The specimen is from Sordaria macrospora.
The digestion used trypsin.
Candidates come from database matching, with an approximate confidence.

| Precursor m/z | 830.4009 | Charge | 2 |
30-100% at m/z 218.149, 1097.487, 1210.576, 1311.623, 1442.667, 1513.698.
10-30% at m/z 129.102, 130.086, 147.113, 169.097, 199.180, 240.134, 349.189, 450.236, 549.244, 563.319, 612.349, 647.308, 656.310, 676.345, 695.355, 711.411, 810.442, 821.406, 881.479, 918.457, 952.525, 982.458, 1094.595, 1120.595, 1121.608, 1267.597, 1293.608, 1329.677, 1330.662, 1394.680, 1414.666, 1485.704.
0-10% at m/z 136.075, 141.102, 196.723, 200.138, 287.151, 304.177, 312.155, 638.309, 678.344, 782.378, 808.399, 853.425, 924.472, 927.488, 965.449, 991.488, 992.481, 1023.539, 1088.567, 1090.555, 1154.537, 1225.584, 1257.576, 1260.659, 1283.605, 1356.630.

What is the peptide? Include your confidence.
1) FRVYESAEDLTMAK (confidence 90%)

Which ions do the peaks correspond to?
b9 at 1097.487, b11 at 1311.623, y2 at 218.149, b12 at 1442.667, b13 at 1513.698, b10 at 1210.576, b11-H2O at 1293.608, y1 at 147.113, a12 at 1414.666, b8 at 982.458, y3 at 349.189, b11++ at 656.310, y1-H2O at 129.102, y5 at 563.319, y4 at 450.236, parent-H2O++ at 821.406, b9++ at 549.244, b11-H2O++ at 647.308, a13 at 1485.704, b5 at 695.355, y1-NH3 at 130.086, b2-NH3 at 287.151, y9 at 965.449, y11 at 1257.576, b7 at 853.425, y6 at 678.344, y12 at 1356.630, b6 at 782.378, b2 at 304.177, Y immonium at 136.075
Likely interfering peptide: KAVSGAPAAGAAAAPAAYTDVPISGM[Oxidation]R, charge 3, m/z 829.76; its peaks: b2 at 200.138, y6 at 676.345, b10 at 810.442, b11 at 881.479, b12 at 952.525, y9 at 991.488, b14 at 1094.595, y11 at 1225.584